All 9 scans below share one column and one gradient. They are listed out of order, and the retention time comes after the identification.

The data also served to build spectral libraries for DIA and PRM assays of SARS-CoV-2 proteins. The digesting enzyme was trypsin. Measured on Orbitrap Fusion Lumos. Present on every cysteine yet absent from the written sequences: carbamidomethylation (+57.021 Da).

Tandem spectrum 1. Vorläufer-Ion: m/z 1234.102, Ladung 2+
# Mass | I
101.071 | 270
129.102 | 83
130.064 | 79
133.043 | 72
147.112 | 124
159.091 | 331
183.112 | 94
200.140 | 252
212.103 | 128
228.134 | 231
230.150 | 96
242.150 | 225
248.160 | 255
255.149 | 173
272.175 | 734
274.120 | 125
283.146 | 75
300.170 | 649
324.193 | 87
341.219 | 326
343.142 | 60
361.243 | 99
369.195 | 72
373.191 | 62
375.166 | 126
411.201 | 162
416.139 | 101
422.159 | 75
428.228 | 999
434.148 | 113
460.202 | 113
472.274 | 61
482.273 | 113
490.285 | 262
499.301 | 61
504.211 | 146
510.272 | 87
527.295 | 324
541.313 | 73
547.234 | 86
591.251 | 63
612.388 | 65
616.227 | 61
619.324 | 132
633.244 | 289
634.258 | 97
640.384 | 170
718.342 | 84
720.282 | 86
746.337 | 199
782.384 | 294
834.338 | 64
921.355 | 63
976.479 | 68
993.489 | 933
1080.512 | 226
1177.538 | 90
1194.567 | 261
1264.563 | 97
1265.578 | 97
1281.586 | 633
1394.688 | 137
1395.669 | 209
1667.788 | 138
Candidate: WLQVLCSWLSNSPNYEEITK
Estimated probability: 0.99
Ion assignments: 428.228: b3, 993.489: y8, 272.175: a2, 300.170: b2, 1281.586: y11, 159.091: immonium W, 341.219: int(LQV), 527.295: b4, 782.384: y6, 101.071: immonium Q, 490.285: y4, 1194.567: y10, 248.160: y2, 200.140: int(QV-CO), 228.134: int(QV), 1080.512: y9, 242.150: int(LQ), 746.337: int(PNYEEI), 640.384: b5, 411.201: b3-NH3, 504.211: int(PNYE), 1667.788: y14, 1394.688: y12, 619.324: y5, 212.103: int(PN), 375.166: int(PNY), 274.120: int(LC), 147.112: y1, 434.148: int(CSW), 416.139: int(CSW-H2O), 361.243: y3, 1264.563: y11-NH3, 230.150: y2-H2O, 1177.538: y10-NH3, 510.272: b4-NH3, 547.234: int(LCSW), 129.102: y1-H2O, 133.043: immonium C(cam), 612.388: a5, 373.191: int(VLC), 499.301: a4, 472.274: y4-H2O
RT: 16.5 min

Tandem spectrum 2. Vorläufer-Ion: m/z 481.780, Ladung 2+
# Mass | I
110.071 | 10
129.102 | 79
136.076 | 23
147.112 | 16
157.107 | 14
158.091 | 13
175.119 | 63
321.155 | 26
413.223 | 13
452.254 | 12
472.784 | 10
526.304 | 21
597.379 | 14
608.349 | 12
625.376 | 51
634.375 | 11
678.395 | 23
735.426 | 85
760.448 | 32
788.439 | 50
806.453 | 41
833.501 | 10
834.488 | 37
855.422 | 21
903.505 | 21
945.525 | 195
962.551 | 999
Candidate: RQQLVYR
Estimated probability: 0.99
Ion assignments: 962.551: precursor, 175.119: y1, 625.376: b5, 788.439: b6, 806.453: y6, 760.448: a6, 321.155: y2-NH3, 136.076: immonium Y, 678.395: y5, 526.304: b4, 597.379: a5, 157.107: y1-H2O, 158.091: y1-NH3, 413.223: b3, 608.349: b5-NH3, 472.784: precursor-H2O²⁺
RT: 3.4 min

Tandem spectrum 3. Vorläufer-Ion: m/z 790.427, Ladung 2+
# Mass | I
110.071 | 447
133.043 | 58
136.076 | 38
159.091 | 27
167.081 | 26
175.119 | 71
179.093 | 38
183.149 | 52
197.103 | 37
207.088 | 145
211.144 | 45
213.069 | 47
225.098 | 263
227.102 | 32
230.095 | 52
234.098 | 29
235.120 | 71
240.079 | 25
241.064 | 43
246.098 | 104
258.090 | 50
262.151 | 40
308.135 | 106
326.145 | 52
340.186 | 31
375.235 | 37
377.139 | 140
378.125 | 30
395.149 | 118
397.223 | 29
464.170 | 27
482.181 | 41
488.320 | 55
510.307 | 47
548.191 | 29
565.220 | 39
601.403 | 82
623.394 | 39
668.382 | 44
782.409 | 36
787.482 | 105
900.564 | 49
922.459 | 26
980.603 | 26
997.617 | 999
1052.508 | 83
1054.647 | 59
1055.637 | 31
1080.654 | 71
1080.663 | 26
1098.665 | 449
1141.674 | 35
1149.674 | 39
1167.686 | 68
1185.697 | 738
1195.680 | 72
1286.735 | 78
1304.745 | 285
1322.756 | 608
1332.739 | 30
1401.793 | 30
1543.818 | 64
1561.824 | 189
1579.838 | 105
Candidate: CPHSTPLWLLLSR
Estimated probability: 0.99
Ion assignments: 997.617: y8, 1185.697: y10, 1322.756: y11, 1098.665: y9, 110.071: immonium H, 1304.745: y11-H2O, 225.098: int(HS), 207.088: int(HS-H2O), 377.139: b3-H2O, 395.149: b3, 308.135: int(HST-H2O), 787.482: y6, 1579.838: precursor, 601.403: y5, 175.119: y1, 1080.654: y9-H2O, 235.120: int(PH), 1167.686: y10-H2O, 133.043: a1, 488.320: y4, 183.149: int(PL-CO), 230.095: a2, 326.145: int(HST), 258.090: b2, 900.564: y7, 510.307: int(PLWL), 211.144: int(PL), 482.181: b4, 262.151: y2, 623.394: int(PLWLL), 565.220: b5-H2O, 375.235: y3, 197.103: int(HS-CO), 1401.793: y12-H2O, 397.223: int(PLW), 159.091: immonium W, 464.170: b4-H2O, 240.079: b2-H2O
RT: 12.9 min

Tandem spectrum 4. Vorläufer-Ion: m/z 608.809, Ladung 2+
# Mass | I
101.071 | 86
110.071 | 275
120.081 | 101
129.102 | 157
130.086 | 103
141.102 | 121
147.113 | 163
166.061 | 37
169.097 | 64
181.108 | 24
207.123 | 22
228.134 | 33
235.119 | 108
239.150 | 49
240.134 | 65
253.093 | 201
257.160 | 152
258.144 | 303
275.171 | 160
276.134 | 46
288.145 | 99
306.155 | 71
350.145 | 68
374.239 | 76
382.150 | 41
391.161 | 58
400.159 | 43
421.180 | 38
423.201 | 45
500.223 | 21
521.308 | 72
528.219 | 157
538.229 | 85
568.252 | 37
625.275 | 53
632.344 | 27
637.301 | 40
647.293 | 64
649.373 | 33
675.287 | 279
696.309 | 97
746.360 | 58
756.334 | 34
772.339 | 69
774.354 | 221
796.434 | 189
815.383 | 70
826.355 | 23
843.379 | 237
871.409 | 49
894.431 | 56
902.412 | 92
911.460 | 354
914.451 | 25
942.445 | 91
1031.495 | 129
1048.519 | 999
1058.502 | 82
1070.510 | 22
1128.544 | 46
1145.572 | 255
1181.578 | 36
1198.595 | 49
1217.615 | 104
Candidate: APHDFQFVQK
Estimated probability: 0.99
Ion assignments: 1048.519: y8, 911.460: y7, 258.144: y2-NH3, 110.071: immonium H, 1145.572: y9, 843.379: b7, 253.093: int(HD), 796.434: y6, 147.113: y1, 275.171: y2, 129.102: y1-H2O, 528.219: int(HDFQ), 257.160: y2-H2O, 1031.495: y8-NH3, 141.102: a2, 235.119: int(PH), 130.086: y1-NH3, 120.081: immonium F, 288.145: b3-H2O, 696.309: b6, 942.445: b8, 101.071: immonium Q, 538.229: int(DFQF), 374.239: y3, 521.308: y4, 306.155: b3, 815.383: a7, 772.339: int(PHDFQF), 350.145: int(PHD), 169.097: b2, 391.161: int(DFQ), 894.431: y7-NH3, 625.275: int(PHDFQ), 1128.544: y9-NH3, 276.134: int(FQ), 423.201: int(FQF), 400.159: int(HDF), 421.180: b4, 568.252: b5, 228.134: int(VQ), 632.344: y5-NH3, 914.451: a8, 826.355: b7-NH3, 1070.510: b9, 207.123: int(PH-CO)
RT: 6.4 min

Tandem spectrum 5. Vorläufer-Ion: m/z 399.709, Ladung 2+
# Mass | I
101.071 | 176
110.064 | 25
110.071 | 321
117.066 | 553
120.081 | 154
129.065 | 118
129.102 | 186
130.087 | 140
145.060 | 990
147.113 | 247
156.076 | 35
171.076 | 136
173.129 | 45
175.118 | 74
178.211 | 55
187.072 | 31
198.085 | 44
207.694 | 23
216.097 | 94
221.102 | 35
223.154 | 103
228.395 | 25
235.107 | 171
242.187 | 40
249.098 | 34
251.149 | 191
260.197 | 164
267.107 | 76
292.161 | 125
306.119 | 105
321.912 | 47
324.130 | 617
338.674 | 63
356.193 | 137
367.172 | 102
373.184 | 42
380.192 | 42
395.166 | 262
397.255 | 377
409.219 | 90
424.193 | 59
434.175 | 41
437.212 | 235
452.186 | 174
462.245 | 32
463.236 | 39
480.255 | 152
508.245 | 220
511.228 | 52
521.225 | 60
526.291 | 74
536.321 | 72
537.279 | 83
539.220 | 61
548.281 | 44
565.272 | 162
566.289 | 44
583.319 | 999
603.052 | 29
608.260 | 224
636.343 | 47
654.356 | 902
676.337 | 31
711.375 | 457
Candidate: SQEGHLK
Estimated probability: 0.85
Other contenders: SQGEHLK, probability 0.05
Two adjacent residues could be the other way round.
Ion assignments, assuming the first: 583.319: y5, 324.130: int(EGH), 711.375: y6, 397.255: y3, 110.071: immonium H, 147.113: y1, 437.212: int(EGHL), 129.102: y1-H2O, 101.071: immonium Q, 452.186: int(QEGH), 260.197: y2, 130.087: y1-NH3, 356.193: y6²⁺, 292.161: y5²⁺, 306.119: int(EGH-H2O), 216.097: b2, 539.220: b5, 511.228: a5, 198.085: b2-H2O, 566.289: y5-NH3, 242.187: y2-H2O
RT: 4.9 min

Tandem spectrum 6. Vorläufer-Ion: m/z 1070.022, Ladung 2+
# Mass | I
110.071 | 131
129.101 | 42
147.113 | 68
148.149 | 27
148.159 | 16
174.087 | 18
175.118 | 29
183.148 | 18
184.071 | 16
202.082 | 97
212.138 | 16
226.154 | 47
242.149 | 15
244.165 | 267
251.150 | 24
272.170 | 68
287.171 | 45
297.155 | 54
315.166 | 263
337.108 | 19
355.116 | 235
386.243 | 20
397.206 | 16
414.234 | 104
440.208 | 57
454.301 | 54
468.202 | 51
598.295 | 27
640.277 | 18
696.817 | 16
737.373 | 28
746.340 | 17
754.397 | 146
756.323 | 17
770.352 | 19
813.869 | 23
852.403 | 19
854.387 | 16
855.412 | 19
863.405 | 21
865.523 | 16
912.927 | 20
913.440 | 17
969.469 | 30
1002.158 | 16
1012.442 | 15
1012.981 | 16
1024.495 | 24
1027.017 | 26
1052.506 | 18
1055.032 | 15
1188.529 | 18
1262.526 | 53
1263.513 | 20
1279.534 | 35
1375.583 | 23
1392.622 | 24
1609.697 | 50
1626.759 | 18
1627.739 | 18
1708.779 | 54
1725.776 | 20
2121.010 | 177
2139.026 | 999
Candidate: NSLVVSFLSYCDYYRPR
Estimated probability: 0.99
Ion assignments: 2139.026: precursor, 315.166: b3, 754.397: y5, 414.234: b4, 202.082: b2, 272.170: y2, 297.155: b3-H2O, 1708.779: y13-NH3, 1262.526: y9-NH3, 1609.697: y12-NH3, 287.171: a3, 1279.534: y9, 969.469: y15²⁺, 175.118: y1, 737.373: y5-NH3, 1392.622: y10, 813.869: y12²⁺, 1375.583: y10-NH3, 863.405: y13²⁺, 1725.776: y13, 912.927: y14²⁺, 852.403: y6-NH3, 770.352: y11²⁺, 1626.759: y12, 174.087: a2, 640.277: y9²⁺, 1012.981: y16²⁺, 854.387: y13-H2O²⁺, 696.817: y10²⁺, 397.206: b4-NH3, 184.071: b2-H2O, 1012.442: y7-NH3
RT: 13.7 min

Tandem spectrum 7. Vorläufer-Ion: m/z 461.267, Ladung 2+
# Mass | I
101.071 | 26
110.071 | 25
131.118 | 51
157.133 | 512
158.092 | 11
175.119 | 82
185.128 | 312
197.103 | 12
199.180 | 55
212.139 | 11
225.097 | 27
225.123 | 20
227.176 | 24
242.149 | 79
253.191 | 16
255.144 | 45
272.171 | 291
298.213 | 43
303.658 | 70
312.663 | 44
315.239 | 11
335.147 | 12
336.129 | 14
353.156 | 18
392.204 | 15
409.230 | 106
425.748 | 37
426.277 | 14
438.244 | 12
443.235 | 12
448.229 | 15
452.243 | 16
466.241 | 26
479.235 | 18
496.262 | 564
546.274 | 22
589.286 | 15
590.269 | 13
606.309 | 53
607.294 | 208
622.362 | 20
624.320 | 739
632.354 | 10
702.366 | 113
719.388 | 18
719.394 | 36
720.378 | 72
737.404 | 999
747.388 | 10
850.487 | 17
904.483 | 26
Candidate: ALLQSHPR
Estimated probability: 0.99
Ion assignments: 737.404: y6, 624.320: y5, 496.262: y4, 157.133: a2, 185.128: b2, 272.171: y2, 607.294: y5-NH3, 409.230: y3, 175.119: y1, 242.149: int(LQ), 720.378: y6-NH3, 303.658: y5-H2O²⁺, 199.180: int(LL-CO), 606.309: y5-H2O, 255.144: y2-NH3, 312.663: y5²⁺, 298.213: b3, 425.748: y7²⁺, 719.394: y6-H2O, 225.097: int(SH), 466.241: int(LQSH), 101.071: immonium Q, 110.071: immonium H, 227.176: int(LL), 479.235: y4-NH3, 353.156: int(QSH), 850.487: y7, 392.204: y3-NH3, 197.103: int(SH-CO), 335.147: int(QSH-H2O), 158.092: y1-NH3, 632.354: b6-H2O
RT: 3.3 min

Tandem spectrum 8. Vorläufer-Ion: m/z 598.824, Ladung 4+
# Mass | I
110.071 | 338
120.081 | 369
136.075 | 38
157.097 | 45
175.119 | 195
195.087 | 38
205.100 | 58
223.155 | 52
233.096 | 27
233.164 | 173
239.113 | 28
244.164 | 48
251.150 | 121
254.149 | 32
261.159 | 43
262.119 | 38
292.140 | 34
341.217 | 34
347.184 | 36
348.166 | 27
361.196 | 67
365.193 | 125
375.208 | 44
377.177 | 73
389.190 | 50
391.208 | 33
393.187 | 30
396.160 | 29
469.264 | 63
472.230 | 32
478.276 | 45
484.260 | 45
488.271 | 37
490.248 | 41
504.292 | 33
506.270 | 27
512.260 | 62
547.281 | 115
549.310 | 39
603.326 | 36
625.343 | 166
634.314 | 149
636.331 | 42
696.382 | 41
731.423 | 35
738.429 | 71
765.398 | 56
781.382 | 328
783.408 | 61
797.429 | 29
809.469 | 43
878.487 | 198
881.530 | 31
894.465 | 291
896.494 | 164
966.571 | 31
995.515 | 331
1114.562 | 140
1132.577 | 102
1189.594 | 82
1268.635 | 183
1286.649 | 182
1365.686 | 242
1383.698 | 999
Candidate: LFNLHLASLPPGHTLFSGISDR
Estimated probability: 0.99
Ion assignments: 1383.698: y13, 120.081: immonium F, 110.071: immonium H, 995.515: y9, 781.382: y7, 894.465: y8, 1365.686: y13-H2O, 878.487: b8-H2O, 175.119: y1, 1268.635: y12-H2O, 1286.649: y12, 233.164: a2, 625.343: b5, 896.494: b8, 634.314: y6, 1114.562: y10-H2O, 365.193: int(NLH), 251.150: int(LH), 547.281: y5, 1132.577: y10, 1189.594: y11, 377.177: y3, 738.429: b6, 512.260: int(FNLH), 783.408: y15-H2O²⁺, 223.155: int(LH-CO), 389.190: int(PPGH), 478.276: int(NLHL), 261.159: b2, 809.469: b7, 262.119: int(FN), 195.087: int(GH), 603.326: int(PPGHTL), 292.140: int(PGH), 393.187: int(PGHT), 239.113: int(HT), 506.270: int(PGHTL)
RT: 13.6 min

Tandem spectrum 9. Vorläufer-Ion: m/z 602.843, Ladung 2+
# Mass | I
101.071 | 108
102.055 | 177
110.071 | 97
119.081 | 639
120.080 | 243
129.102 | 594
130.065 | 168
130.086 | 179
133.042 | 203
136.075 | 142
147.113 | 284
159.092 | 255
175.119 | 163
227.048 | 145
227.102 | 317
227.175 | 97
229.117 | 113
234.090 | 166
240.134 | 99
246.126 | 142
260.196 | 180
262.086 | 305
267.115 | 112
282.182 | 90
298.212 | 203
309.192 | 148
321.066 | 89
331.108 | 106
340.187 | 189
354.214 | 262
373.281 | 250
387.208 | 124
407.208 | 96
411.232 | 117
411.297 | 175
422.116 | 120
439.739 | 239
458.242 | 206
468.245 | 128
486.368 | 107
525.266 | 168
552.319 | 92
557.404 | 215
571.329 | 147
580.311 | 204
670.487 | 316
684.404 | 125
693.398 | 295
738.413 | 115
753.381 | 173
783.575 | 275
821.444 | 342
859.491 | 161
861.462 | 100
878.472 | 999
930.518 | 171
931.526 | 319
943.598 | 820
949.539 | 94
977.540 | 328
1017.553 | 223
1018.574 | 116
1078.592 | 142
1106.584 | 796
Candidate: TCCLLAILLK
Estimated probability: 0.99
Ion assignments: 943.598: y8, 129.102: y1-H2O, 670.487: y6, 262.086: b2, 147.113: y1, 783.575: y7, 373.281: y3, 557.404: y5, 458.242: int(CLLA), 133.042: immonium C(cam), 298.212: int(LLA), 260.196: y2, 130.086: y1-NH3, 411.297: int(LLAI), 234.090: a2, 387.208: int(CLL), 422.116: b3, 486.368: y4, 552.319: y9²⁺
RT: 15.6 min